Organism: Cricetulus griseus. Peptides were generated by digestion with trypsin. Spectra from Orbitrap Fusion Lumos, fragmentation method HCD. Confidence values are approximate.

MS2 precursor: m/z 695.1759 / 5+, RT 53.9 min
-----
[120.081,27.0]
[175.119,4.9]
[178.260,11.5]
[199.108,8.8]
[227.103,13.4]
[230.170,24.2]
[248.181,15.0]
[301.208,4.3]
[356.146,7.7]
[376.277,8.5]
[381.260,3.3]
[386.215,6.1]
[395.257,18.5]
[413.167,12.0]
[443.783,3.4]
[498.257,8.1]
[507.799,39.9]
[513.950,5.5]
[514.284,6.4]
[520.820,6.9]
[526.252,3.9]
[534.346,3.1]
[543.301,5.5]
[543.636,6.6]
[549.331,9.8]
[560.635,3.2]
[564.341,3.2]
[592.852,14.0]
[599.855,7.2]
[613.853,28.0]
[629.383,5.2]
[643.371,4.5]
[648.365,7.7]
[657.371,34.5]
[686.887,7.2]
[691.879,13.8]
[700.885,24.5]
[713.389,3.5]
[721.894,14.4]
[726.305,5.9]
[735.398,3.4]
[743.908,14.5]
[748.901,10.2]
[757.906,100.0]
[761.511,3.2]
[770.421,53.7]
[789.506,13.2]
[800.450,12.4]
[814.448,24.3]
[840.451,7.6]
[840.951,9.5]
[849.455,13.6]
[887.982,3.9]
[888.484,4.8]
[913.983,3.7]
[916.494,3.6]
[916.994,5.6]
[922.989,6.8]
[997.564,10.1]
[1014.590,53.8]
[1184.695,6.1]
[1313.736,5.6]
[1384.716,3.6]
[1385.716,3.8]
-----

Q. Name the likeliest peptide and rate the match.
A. [TMT6plex]-AMK[TMT6plex]PPGGESSNLFGTPEEGIPSSK[TMT6plex]PNR, confident, 99%

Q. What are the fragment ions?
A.
175.119 → y1
386.215 → y3
1014.590 → y7
507.799 → y7++
564.341 → y8++
1184.695 → y9
592.852 → y9++
721.894 → y11++
770.421 → y12++
513.950 → y12+++
849.455 → y14++
922.989 → y15++
301.208 → b1
789.506 → b3
395.257 → b3++
443.783 → b4++
520.820 → b6++
549.331 → b7++
613.853 → b8++
1313.736 → b9
657.371 → b9++
700.885 → b10++
757.906 → b11++
814.448 → b12++
887.982 → b13++
916.494 → b14++
997.564 → y7-NH3
840.451 → y14-H2O++
913.983 → y15-H2O++
648.365 → b9-H2O++
691.879 → b10-H2O++
748.901 → b11-H2O++
761.511 → a3
199.108 → internal TP
227.103 → internal PE
356.146 → internal PEE
413.167 → internal PEEG
526.252 → internal PEEGI
629.383 → internal PSSK[TMT6plex]
120.081 → imm(F)
230.170 → tag ion
514.284 → y12+++ iso1
840.951 → y14-H2O++ iso1
888.484 → b13++ iso1
916.994 → b14++ iso1